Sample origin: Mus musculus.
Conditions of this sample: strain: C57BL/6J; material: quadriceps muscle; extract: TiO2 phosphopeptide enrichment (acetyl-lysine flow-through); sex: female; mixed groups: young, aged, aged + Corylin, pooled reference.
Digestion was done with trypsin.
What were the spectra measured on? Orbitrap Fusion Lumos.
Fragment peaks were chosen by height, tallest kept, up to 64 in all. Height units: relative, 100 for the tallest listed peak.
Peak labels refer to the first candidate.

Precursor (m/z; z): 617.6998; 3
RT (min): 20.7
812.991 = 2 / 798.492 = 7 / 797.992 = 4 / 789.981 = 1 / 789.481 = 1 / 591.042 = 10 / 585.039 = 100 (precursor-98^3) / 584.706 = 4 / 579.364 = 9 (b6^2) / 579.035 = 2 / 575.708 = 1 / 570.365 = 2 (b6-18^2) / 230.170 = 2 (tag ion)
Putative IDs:
1. [+229.1629]-VK[+229.1629]SREVHT[+79.9663]K[+229.1629]: 30%
2. [+229.1629]-VK[+229.1629]S[+79.9663]REVHTK[+229.1629]: 30%
Precursor neutral mass: 1850.078 Da